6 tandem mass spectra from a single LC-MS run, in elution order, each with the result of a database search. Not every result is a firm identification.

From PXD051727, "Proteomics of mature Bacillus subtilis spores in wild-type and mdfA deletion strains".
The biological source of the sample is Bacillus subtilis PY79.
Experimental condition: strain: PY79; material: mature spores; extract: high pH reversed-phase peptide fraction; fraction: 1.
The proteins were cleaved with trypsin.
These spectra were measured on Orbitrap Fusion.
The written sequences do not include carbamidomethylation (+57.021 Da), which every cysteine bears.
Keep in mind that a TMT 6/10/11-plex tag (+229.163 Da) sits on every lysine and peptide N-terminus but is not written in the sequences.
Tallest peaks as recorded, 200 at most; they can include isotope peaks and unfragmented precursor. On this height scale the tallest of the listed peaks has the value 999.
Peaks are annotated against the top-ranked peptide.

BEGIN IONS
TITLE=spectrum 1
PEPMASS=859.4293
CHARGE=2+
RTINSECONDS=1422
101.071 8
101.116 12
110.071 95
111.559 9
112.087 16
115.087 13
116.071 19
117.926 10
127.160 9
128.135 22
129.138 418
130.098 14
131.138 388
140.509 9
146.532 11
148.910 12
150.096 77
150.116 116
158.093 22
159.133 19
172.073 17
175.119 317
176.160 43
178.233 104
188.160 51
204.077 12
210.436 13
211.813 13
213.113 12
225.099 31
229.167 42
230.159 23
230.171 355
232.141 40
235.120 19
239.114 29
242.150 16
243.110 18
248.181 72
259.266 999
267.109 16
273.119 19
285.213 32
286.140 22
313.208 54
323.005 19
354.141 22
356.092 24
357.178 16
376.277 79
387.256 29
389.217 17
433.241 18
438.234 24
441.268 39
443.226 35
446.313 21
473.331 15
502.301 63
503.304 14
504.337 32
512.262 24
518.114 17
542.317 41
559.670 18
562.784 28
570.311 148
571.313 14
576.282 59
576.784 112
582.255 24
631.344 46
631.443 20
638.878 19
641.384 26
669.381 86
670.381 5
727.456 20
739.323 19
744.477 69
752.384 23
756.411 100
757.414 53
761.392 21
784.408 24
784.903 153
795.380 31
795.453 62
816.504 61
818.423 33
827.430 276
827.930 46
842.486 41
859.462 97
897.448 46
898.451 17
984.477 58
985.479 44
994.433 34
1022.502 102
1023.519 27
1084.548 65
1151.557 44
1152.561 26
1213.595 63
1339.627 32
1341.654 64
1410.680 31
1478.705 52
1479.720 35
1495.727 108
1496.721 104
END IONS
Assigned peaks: 175.119 [y1] | 389.217 [y3] | 502.301 [y4] | 631.344 [y5] | 897.448 [y7] | 984.477 [y8] | 158.093 [y1-NH3] | 273.119 [y2-NH3] | 441.268 [b2-CH4SO] | 570.311 [b3-CH4SO] | 669.381 [b4-CH4SO] | 756.411 [b5-CH4SO] | 1151.557 [b8-CH4SO] | 1410.680 [b10-NH3] | 101.071 [immonium Q] | 110.071 [immonium H] | 112.087 [immonium R-NH3] | 230.171 [tag ion] | 128.135 [reporter ion] | 129.138 [reporter ion] | 131.138 [reporter ion] | 503.304 [y4 M+1] | 571.313 [b3-CH4SO M+1] | 670.381 [b4-CH4SO M+1] | 757.414 [b5-CH4SO M+1] | 898.451 [y7 M+1] | 985.479 [y8 M+1] | 1152.561 [b8-CH4SO M+1]
Match: M[+15.9949]QEVSHEEIVDR as its M+1 isotope, favoured

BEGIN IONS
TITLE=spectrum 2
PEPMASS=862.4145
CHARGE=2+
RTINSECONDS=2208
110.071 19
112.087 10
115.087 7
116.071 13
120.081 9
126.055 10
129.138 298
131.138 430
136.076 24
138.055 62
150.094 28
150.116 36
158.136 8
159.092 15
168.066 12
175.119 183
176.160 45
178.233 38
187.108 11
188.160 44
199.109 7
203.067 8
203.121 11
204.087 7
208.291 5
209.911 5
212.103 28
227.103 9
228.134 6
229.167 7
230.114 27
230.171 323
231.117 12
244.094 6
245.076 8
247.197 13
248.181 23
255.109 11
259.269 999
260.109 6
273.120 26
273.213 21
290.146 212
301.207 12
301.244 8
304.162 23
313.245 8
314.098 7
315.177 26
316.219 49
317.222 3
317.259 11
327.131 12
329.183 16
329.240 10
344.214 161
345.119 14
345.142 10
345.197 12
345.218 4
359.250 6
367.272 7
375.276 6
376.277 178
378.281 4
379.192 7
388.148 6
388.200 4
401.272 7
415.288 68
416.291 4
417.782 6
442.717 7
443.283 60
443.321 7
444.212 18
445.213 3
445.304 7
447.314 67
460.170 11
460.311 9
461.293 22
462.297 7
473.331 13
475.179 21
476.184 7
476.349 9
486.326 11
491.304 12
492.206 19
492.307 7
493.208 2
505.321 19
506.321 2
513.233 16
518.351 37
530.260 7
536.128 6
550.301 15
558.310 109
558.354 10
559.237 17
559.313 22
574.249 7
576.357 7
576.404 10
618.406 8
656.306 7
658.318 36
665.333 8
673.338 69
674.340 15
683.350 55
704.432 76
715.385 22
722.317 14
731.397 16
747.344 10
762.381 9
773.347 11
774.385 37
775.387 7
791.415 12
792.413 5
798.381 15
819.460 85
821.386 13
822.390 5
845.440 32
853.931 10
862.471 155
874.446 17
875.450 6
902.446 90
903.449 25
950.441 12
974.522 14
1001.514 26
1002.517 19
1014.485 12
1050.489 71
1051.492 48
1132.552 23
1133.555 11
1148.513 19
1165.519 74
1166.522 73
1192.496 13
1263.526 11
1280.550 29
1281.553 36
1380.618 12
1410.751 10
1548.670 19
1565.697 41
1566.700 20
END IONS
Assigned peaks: 175.119 [y1] | 290.146 [y2] | 492.206 [y4] | 722.317 [y6] | 821.386 [y7] | 1050.489 [y9] | 1165.519 [y10] | 1280.550 [y11] | 344.214 [b1] | 443.283 [b2] | 558.310 [b3] | 673.338 [b4] | 774.385 [b5] | 902.446 [b6] | 1001.514 [b7] | 1132.552 [b8] | 273.120 [y2-NH3] | 388.148 [y3-NH3] | 475.179 [y4-NH3] | 574.249 [y5-NH3] | 1263.526 [y11-NH3] | 656.306 [b4-NH3] | 316.219 [a1] | 415.288 [a2] | 874.446 [a6] | 327.131 [internal-DTQ-H2O] | 329.183 [internal-TQV] | 345.142 [internal-DTQ] | 444.212 [internal-DTQV] | 460.170 [internal-N[+0.9840]DTQ] | 112.087 [immonium R-NH3] | 230.171 [tag ion] | 129.138 [reporter ion] | 131.138 [reporter ion] | 317.222 [a1 M+1] | 416.291 [a2 M+1] | 445.213 [internal-DTQV M+1] | 476.184 [y4-NH3 M+1] | 493.208 [y4 M+1] | 559.313 [b3 M+1] | 674.340 [b4 M+1] | 775.387 [b5 M+1] | 822.390 [y7 M+1] | 875.450 [a6 M+1] | 903.449 [b6 M+1] | 1002.517 [b7 M+1] | 1051.492 [y9 M+1] | 1133.555 [b8 M+1] | 1166.522 [y10 M+1] | 1281.553 [y11 M+1]
Match: NVN[+0.9840]DTQVMVSDDR as its M+1 isotope, probable

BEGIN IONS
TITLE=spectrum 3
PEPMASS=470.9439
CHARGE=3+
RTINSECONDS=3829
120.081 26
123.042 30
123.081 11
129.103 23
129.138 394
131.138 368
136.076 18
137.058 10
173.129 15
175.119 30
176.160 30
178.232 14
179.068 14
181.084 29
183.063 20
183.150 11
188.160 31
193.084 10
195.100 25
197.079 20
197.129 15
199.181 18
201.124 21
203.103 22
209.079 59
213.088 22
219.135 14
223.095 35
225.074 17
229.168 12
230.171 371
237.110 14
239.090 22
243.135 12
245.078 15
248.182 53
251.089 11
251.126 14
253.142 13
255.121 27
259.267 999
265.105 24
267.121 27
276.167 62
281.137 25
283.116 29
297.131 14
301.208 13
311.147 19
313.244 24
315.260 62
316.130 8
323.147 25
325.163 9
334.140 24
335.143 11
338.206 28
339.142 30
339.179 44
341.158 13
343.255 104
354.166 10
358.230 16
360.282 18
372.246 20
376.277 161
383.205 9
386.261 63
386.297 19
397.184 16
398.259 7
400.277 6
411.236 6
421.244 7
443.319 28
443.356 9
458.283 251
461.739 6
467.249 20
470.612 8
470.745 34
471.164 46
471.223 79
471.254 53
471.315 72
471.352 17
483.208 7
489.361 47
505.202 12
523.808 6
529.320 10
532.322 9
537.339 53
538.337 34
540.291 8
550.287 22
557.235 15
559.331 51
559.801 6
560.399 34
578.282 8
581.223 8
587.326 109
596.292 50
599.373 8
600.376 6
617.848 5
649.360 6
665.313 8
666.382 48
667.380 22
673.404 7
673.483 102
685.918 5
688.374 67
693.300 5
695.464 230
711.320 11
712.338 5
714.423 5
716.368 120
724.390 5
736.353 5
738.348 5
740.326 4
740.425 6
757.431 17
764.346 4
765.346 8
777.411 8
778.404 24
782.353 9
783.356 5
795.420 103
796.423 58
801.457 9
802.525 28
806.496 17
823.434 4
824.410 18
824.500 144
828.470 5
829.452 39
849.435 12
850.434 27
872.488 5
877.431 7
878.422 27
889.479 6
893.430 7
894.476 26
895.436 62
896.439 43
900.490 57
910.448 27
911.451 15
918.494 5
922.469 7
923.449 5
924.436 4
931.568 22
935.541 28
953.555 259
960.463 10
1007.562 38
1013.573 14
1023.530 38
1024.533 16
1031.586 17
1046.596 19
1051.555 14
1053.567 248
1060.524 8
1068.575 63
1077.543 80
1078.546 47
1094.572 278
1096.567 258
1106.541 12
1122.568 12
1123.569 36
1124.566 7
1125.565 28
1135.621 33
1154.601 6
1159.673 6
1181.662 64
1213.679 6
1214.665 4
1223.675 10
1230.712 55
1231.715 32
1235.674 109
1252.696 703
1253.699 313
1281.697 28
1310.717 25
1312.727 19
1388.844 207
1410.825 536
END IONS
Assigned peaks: 376.277 [y1] | 489.361 [y2] | 560.399 [y3] | 673.483 [y4] | 824.500 [y5] | 953.555 [y6] | 1068.575 [y7] | 343.255 [b1] | 458.283 [b2] | 587.326 [b3] | 738.348 [b4] | 922.469 [b6] | 471.352 [y2-H2O] | 806.496 [y5-H2O] | 935.541 [y6-H2O] | 1051.555 [y7-NH3] | 315.260 [a1] | 559.331 [a3] | 894.476 [a6] | 1410.825 [precursor] | 230.171 [tag ion] | 129.138 [reporter ion] | 131.138 [reporter ion]
Match: IDEELALK with a sodium ion in place of a proton (+21.982 Da) (unlocalised), probable

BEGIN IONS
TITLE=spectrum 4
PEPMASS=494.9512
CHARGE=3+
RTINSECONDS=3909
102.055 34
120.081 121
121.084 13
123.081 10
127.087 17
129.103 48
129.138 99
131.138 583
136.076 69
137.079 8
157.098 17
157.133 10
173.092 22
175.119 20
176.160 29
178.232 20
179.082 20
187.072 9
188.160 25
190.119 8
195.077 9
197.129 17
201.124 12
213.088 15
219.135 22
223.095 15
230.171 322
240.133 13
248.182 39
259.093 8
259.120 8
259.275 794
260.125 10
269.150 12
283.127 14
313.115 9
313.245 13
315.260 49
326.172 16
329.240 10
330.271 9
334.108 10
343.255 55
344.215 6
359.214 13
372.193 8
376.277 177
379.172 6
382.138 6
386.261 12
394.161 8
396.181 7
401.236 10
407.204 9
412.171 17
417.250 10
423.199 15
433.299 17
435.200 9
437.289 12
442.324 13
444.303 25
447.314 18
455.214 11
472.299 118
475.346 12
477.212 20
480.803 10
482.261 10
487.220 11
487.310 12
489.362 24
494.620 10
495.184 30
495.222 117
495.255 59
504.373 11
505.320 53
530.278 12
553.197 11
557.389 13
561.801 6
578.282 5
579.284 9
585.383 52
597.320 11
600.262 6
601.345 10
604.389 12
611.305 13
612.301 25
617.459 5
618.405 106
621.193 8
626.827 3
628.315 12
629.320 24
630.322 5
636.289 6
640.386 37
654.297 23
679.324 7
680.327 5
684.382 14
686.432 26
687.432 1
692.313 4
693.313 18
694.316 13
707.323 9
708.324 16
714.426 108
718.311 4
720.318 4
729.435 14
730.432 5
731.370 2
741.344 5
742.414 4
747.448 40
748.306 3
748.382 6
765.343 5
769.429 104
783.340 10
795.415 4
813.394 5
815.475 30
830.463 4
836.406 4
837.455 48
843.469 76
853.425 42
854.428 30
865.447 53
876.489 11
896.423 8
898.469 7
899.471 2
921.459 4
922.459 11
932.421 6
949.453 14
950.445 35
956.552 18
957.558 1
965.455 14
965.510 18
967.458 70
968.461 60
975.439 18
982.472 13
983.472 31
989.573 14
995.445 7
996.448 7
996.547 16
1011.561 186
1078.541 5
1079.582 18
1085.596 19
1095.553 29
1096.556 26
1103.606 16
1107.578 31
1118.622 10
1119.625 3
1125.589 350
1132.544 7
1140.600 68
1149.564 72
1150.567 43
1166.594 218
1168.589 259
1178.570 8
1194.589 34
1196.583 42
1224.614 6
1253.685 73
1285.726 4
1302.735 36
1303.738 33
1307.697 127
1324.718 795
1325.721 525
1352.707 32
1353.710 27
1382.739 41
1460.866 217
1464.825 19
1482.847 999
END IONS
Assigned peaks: 376.277 [y1] | 505.320 [y2] | 618.405 [y3] | 769.429 [y4] | 898.469 [y5] | 1011.561 [y6] | 1140.600 [y7] | 343.255 [b1] | 472.299 [b2] | 585.383 [b3] | 714.426 [b4] | 865.447 [b5] | 1107.578 [b7] | 487.310 [y2-H2O] | 561.801 [y7-H2O++] | 315.260 [a1] | 444.303 [a2] | 557.389 [a3] | 686.432 [a4] | 837.455 [a5] | 1079.582 [a7] | 1482.847 [precursor] | 102.055 [immonium E] | 230.171 [tag ion] | 129.138 [reporter ion] | 131.138 [reporter ion] | 687.432 [a4 M+1] | 899.471 [y5 M+1]
Match: IELEEIEK with a sodium ion in place of a proton (+21.982 Da); the site is not settled, probable

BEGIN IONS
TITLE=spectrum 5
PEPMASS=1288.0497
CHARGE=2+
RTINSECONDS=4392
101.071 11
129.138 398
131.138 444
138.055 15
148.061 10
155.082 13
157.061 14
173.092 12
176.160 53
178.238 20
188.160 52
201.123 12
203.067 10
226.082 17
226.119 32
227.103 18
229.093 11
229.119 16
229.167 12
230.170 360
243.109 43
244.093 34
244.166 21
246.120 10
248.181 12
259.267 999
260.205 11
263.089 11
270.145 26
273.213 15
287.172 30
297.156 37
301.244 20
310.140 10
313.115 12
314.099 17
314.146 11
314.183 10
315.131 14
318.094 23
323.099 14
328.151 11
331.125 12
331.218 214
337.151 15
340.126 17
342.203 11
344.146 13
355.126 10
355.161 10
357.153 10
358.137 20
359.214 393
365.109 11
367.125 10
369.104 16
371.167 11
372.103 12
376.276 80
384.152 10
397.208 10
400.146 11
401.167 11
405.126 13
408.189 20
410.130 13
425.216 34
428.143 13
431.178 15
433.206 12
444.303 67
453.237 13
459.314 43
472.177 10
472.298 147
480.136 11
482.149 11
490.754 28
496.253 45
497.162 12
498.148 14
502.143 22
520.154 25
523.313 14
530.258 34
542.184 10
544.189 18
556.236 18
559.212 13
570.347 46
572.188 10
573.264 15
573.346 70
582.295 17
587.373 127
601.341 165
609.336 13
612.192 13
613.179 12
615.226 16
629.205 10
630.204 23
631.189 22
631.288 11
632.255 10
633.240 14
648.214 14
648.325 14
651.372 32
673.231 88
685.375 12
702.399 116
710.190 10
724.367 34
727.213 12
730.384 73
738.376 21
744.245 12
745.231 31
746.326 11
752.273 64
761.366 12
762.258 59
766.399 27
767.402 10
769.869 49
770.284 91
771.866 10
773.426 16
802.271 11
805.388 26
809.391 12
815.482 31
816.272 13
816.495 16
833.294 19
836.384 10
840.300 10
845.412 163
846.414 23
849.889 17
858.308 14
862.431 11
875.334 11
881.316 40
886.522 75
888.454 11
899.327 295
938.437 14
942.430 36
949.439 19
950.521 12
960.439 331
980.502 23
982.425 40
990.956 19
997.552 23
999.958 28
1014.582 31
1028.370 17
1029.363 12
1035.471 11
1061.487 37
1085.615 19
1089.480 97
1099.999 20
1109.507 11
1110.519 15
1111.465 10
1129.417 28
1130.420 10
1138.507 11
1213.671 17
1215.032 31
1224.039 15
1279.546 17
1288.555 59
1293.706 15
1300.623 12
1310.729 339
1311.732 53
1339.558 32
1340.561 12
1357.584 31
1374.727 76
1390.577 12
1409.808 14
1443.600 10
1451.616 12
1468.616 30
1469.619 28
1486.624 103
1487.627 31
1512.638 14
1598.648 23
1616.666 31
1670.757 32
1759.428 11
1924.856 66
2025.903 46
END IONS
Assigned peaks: 148.061 [y1] | 263.089 [y2] | 802.271 [y7] | 899.327 [y8] | 1028.370 [y9] | 1129.417 [y10] | 1486.624 [y13] | 359.214 [b1] | 472.298 [b2] | 601.341 [b3] | 730.384 [b4] | 845.412 [b5] | 960.439 [b6] | 1089.480 [b7] | 1924.856 [b14] | 2025.903 [b15] | 633.240 [y6-H2O] | 881.316 [y8-H2O] | 1468.616 [y13-H2O] | 942.430 [b6-H2O] | 331.218 [a1] | 444.303 [a2] | 573.346 [a3] | 1061.487 [a7] | 1279.546 [precursor-NH3++] | 310.140 [internal-TEP-H2O] | 328.151 [internal-TEP] | 230.170 [tag ion] | 129.138 [reporter ion] | 131.138 [reporter ion] | 846.414 [b5 M+1] | 1130.420 [y10 M+1] | 1469.619 [y13-H2O M+1] | 1487.627 [y13 M+1]
Match: ELEEDDEPLFTEPETAESDE and a sodium ion in place of a proton (+21.982 Da), position not fixed by the fragments, probable

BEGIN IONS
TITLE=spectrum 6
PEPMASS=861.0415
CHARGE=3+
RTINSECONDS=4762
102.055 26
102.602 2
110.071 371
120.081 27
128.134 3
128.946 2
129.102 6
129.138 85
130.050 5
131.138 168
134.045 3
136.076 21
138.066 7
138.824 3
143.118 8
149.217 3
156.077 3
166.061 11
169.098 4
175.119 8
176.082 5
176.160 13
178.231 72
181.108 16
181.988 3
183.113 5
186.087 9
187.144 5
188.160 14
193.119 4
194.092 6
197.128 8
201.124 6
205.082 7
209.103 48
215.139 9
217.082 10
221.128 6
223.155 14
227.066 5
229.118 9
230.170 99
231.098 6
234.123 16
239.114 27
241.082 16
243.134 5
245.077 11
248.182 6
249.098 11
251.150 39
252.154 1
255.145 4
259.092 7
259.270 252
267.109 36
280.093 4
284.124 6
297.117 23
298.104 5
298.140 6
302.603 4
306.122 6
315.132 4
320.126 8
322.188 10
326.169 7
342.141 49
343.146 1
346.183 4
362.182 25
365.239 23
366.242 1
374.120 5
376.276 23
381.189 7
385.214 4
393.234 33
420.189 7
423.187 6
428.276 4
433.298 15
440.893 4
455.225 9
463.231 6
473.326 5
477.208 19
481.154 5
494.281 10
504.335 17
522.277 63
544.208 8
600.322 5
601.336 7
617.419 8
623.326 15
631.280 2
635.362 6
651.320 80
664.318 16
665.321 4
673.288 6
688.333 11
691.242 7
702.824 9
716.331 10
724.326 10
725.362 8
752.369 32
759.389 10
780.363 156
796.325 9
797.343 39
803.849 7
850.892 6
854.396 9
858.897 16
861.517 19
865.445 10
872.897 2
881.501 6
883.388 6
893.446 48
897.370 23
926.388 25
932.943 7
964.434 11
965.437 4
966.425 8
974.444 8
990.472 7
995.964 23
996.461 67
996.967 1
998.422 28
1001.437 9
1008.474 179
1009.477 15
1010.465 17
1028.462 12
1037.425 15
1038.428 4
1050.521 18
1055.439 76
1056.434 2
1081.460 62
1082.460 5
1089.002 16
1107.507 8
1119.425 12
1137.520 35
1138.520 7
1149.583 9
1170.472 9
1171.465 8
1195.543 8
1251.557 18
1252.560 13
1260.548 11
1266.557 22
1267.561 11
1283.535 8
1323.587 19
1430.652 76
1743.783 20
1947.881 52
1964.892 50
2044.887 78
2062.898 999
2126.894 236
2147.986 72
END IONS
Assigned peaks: 134.045 [y1] | 205.082 [y2] | 342.141 [y3] | 455.225 [y4] | 796.325 [y7] | 897.370 [y8] | 998.422 [y9] | 393.234 [b1] | 522.277 [b2] | 651.320 [b3] | 780.363 [b4] | 893.446 [b5] | 1008.474 [b6] | 1137.520 [b7] | 1266.557 [b8] | 1323.587 [b9] | 2126.894 [b16] | 1081.460 [y10-CH4SO] | 1251.557 [y12-CH4SO] | 990.472 [b6-H2O] | 2062.898 [b16-CH4SO] | 365.239 [a1] | 494.281 [a2] | 623.326 [a3] | 752.369 [a4] | 865.445 [a5] | 322.188 [internal-LHA] | 374.120 [internal-DEE] | 102.055 [immonium E] | 110.071 [immonium H] | 120.081 [immonium F] | 136.076 [immonium Y] | 230.170 [tag ion] | 128.134 [reporter ion] | 129.138 [reporter ion] | 131.138 [reporter ion] | 343.146 [y3 M+1] | 366.242 [a1 M+1] | 1009.477 [b6 M+1] | 1082.460 [y10-CH4SO M+1] | 1138.520 [b7 M+1] | 1252.560 [y12-CH4SO M+1] | 1267.561 [b8 M+1]
Match: YEEELDEEGIM[+15.9949]TTFGDLHAD with a sodium ion in place of a proton (+21.982 Da); the site is not settled, probable